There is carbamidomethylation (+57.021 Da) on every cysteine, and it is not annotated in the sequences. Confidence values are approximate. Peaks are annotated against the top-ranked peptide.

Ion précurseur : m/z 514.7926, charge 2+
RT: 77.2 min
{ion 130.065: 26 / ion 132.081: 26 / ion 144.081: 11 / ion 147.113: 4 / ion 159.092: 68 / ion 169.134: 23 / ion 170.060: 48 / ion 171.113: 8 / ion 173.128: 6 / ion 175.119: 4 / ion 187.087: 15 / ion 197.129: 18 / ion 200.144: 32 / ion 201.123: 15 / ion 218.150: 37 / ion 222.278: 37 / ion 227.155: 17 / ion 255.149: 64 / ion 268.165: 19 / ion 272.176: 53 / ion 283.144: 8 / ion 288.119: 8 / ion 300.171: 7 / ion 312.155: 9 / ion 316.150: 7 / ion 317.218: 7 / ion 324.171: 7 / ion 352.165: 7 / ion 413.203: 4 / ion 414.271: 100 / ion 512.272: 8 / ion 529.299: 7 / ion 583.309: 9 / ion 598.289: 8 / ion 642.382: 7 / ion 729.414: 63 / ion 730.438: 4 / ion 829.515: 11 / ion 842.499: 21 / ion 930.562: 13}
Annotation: y1 (147.113), immonium W (159.092), internal PV-CO (169.134), internal VA (171.113), internal PV (197.129), y2-NH3 (201.123), y2 (218.150), internal PVA (268.165), a2 (272.176), b2 (300.171), internal DPV (312.155), internal SLD (316.150), y3 (317.218), internal SLDP (413.203), y4 (414.271), y5-NH3 (512.272), y5 (529.299), y6 (642.382), y7 (729.414), y8 (842.499)
Peptide: WLSLDPVAK (very high)
Chemical formula: C49H77N11O13 | Precursor error: +0.4 ppm | Matched intensity: 57% | Bonds covered: 8 of 8 | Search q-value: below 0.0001 | Protein: Importin subunit beta-1 (KK1_031880, A0A151RVF2) | Residues: 82-90 | Precursor neutral mass: 1027.571 Da | Order not fixed by the main ion series: none

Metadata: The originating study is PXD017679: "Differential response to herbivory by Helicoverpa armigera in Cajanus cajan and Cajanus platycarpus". The biological source of the sample is Cajanus cajan. Conditions of this sample: material: leaf. The proteins had been digested by trypsin. Mass spectrometer used: Q Exactive HF.